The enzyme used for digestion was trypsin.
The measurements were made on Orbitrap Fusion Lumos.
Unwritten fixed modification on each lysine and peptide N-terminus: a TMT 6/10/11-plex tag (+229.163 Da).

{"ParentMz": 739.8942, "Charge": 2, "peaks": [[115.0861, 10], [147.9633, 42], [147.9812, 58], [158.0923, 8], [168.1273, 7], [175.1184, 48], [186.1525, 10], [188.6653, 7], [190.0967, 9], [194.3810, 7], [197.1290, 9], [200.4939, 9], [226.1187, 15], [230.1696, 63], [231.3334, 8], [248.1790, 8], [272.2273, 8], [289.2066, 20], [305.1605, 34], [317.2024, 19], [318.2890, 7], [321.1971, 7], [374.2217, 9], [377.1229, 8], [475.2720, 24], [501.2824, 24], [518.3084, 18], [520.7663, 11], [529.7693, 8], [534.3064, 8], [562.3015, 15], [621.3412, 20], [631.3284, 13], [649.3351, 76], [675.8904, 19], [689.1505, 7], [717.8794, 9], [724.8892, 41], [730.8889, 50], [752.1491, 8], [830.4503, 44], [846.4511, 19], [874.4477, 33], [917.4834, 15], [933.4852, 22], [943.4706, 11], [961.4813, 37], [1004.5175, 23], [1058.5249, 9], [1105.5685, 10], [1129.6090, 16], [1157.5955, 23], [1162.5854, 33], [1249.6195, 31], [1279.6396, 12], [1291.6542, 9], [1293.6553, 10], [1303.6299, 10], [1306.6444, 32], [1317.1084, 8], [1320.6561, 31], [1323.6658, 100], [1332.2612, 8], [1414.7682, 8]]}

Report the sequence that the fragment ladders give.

With a charge of 2+, the precursor at m/z 739.8942 amounts to 1477.774 Da as a neutral molecule.

The y ladder begins at 19.018 (water plus a proton) and is read from the C-terminus:
y1 175.1184: +156.1006 = R
y? 518.3084: +343.1900 = an unassigned stretch
y? 830.4503: +312.1419 = an unassigned stretch
y? 917.4834: +87.0331 = S
y? 1004.5175: +87.0341 = S
y? 1105.5685: +101.0510 = T
y? 1162.5854: +57.0169 = G
Remainder from the last y ion to MH+: 316.20 = S with the terminal +229.16

The b ladder begins at 1.007 (a proton) and is read from the N-terminus:
b1 317.2024: +316.1951 = S with the terminal +229.16
b2 374.2217: +57.0193 = G
b3 475.2720: +101.0503 = T
b4 562.3015: +87.0295 = S
b5 649.3351: +87.0336 = S
b7 874.4477: +225.1126 = a gap that may be P + Q (this step gives no order)
b8 961.4813: +87.0336 = S
b9 1058.5249: +97.0436 = P
b10 1157.5955: +99.0706 = V
What is left from the last b ion to MH+ less water: 303.18 = a gap that may be F + R (this step gives no order)

Given the precursor mass, the b ion at 1157.5955 and the y ion at 175.1184 break bonds that are 147.07 apart: F

These singly charged ions give only part of the sequence: SGTSS[gap 225.1126]SPVFR.

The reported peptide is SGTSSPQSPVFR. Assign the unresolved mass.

225.1126 = PQ (calculated 225.111)
Whole peptide: calculated 1477.773 Da, measured 1477.774.

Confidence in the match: 0.99
Labelled peaks: 649.3351 is b5, 230.1696 is whole tag, 730.8889 is precursor-H2O(2+), 175.1184 is y1, 830.4503 is y7, 961.4813 is b8, 305.1605 is y2-NH3, 874.4477 is b7, 1162.5854 is y11, 501.2824 is y4-NH3, 475.2720 is b3, 1004.5175 is y9, 1157.5955 is b10, 933.4852 is a8, 621.3412 is a5, 289.2066 is a1, 317.2024 is b1, 846.4511 is a7, 518.3084 is y4, 1129.6090 is a10, 917.4834 is y8, 226.1187 is internal PQ, 562.3015 is b4, 631.3284 is b5-H2O, 943.4706 is b8-H2O, 1105.5685 is y10, 1058.5249 is b9, 197.1290 is internal PV, 374.2217 is b2, 534.3064 is a4, 158.0923 is y1-NH3